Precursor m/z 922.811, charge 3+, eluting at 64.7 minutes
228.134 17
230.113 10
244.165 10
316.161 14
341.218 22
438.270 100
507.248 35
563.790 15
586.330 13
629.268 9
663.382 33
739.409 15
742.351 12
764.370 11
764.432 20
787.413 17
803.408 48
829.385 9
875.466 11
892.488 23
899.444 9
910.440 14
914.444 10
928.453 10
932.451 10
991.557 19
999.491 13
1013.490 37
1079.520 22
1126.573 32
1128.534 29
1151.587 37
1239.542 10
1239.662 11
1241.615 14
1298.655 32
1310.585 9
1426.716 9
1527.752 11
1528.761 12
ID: VQVKDDQEAILTQFC[+57.0215]VQTPQPPPK (0.99)
Chemical formula: C122H196N32O39S | Monoisotopic mass: 2765.4058 Da | Matched intensity: 62% | Source protein: SH3 domain-binding protein 4 (SH3BP4, Q9P0V3) | Species: Homo sapiens | Precursor neutral mass: 2765.411 Da
Ions assigned:
ion	m/z
y2	244.165
y3	341.218
y4	438.270
y6	663.382
y7	764.432
y8	892.488
y9	991.557
y10	1151.587
y11	1298.655
y12	1426.716
y13	1527.752
b2	228.134
b9	1013.490
b9++	507.248
b10	1126.573
b10++	563.790
b11	1239.662
y8-NH3	875.466
internal TQ	230.113
y13 13C	1528.761

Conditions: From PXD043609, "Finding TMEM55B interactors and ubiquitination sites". The sample was prepared from Homo sapiens. Recorded for this sample: strain: U2OS; material: cells; genotype: overexpression of TMEM55B-GFP; extract: GFP immunoprecipitation, gel bands. The enzyme used for digestion was trypsin. Measured on Orbitrap Fusion Lumos (HCD).